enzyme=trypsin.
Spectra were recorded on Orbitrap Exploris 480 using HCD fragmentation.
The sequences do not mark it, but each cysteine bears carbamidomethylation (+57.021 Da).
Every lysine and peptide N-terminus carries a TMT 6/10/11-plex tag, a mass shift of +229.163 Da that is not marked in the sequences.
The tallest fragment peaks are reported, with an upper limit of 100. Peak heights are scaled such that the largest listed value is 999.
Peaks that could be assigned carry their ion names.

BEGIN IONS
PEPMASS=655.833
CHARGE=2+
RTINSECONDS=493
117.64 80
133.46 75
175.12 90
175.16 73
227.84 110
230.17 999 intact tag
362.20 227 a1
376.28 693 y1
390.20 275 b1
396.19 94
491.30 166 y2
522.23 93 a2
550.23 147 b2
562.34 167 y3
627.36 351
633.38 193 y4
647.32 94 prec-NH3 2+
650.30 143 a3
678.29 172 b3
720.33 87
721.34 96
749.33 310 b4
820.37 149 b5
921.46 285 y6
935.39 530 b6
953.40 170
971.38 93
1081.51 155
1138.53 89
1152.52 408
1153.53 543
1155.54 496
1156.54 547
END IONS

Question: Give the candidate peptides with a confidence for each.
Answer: CCQAADK
Reliability: very strong, 99%

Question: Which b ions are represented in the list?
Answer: b1, b2, b3, b4, b5 and b6.

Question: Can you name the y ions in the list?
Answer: y1, y2, y3, y4 and y6.

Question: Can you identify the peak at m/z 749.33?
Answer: Ion: b4. m/z: 749.33. Corresponds to the first 4 residues (CCQA), charge 1+.

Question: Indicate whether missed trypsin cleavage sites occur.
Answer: Count: 0.